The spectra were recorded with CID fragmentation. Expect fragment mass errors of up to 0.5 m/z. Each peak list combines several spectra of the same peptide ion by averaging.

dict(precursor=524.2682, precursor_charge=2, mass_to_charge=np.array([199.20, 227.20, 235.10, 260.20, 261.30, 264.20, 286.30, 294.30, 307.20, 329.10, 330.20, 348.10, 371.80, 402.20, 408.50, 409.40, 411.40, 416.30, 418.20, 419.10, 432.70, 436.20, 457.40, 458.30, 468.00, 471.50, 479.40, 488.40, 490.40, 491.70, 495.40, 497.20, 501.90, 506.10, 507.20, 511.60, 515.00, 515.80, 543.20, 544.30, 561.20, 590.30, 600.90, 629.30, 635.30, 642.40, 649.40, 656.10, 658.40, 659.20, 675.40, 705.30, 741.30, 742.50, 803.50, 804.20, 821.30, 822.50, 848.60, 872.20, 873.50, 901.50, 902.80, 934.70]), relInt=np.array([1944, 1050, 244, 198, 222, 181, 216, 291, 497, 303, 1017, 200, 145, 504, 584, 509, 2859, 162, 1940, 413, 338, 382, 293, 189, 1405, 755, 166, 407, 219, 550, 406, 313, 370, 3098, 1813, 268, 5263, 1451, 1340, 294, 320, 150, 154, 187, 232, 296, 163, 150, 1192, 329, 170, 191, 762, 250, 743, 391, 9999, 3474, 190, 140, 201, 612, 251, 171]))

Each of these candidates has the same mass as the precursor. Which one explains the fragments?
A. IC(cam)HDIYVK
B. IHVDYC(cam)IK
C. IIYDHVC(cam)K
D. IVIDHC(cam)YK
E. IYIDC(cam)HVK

Candidate C. b and y ions matched in the spectrum: 6 for A, 4 for B, 11 for C, 4 for D and 5 for E.

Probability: 99%
Annotated peaks:
199.20: a2
227.20: b2
307.20: y2
411.40: y6++
468.00: y7++
515.00: precursor-H2O++
543.20: y4
544.30: y4 iso1
642.40: b5
658.40: y5
741.30: b6
803.50: y6-H2O
821.30: y6
873.50: a7
901.50: b7